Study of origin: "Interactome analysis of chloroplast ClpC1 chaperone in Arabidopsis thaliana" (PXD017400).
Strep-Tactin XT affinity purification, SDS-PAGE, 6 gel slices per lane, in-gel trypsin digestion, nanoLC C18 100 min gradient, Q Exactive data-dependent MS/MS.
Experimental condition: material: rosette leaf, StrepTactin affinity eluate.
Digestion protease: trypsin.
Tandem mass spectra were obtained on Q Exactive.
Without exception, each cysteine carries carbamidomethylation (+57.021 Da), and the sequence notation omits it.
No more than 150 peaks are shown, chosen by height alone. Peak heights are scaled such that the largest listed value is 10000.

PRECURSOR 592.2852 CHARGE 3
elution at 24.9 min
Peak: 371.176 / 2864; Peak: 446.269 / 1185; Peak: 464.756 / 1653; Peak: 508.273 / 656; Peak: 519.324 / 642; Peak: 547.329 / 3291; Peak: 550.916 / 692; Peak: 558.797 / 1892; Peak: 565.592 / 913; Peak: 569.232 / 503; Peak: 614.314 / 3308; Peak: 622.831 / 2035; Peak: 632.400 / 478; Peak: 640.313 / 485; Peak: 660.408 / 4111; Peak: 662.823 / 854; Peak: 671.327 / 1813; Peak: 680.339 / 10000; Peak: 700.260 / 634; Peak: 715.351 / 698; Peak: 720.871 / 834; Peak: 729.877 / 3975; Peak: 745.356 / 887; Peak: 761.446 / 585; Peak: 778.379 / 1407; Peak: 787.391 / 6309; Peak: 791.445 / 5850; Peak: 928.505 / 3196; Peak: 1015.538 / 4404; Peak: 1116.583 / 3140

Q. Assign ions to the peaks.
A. y4 446.269, y5 547.329, y6 660.408, y7 791.445, y8 928.505, y8++ 464.756, y9 1015.538, y9++ 508.273, y10 1116.583, y10++ 558.797, y11++ 622.831, y12++ 680.339, y13++ 729.877, y14++ 787.391, y11-NH3++ 614.314, y12-H2O++ 671.327, y13-H2O++ 720.871, y14-H2O++ 778.379

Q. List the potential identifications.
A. SNDVDQTSHMLTVATR (prob. 0.99)

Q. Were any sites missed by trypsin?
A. No, none.